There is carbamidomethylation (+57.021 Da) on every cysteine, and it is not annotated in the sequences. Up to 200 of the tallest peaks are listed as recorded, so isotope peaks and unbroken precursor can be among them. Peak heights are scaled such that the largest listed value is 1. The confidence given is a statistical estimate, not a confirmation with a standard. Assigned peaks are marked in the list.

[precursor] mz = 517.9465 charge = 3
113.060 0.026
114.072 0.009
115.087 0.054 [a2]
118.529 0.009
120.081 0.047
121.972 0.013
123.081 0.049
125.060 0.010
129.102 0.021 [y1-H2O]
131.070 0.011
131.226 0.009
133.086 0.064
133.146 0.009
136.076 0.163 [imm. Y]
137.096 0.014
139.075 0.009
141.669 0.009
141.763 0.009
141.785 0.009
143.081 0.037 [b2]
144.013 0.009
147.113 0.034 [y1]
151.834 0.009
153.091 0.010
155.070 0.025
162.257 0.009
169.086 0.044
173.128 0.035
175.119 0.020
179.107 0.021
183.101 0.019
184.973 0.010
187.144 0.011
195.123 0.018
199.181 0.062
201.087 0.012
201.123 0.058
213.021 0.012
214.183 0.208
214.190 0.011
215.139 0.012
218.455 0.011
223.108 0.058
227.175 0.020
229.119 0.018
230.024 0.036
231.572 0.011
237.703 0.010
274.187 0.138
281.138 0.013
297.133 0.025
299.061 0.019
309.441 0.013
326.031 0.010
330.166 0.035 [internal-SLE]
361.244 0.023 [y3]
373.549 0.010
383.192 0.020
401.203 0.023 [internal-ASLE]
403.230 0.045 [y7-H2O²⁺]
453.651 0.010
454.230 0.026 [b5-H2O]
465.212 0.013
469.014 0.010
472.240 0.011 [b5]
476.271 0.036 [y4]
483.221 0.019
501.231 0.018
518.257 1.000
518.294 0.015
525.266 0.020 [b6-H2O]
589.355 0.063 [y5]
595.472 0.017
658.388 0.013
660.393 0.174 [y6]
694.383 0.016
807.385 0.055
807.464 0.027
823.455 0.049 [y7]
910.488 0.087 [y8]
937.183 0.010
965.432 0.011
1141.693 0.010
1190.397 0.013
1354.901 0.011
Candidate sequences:
1. AASLEAVSYAIDTLK | very strong
Modified residues: none
Elemental formula: C69H114N16O24
Theoretical neutral mass: 1550.8192 Da
Share of listed intensity explained: 26%
Backbone bonds with an ion: 9 of 14
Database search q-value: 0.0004
Protein's organism: Homo sapiens
Observed mass: 1550.818 Da
Residues whose order the peaks leave open: S3-E5, A6-V7, T13-L14

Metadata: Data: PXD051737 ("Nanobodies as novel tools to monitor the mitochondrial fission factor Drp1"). The sample analysed here came from Homo sapiens. Conditions of this sample: strain: HEK293; material: cell lysate pull-down (bound fraction); extract: nanotrap immunoprecipitation. Digestion of the proteins employed trypsin. Measurements were performed with Q Exactive HF as the instrument. Where isotope peaks gave a fragment's charge, it was converted to its singly charged m/z.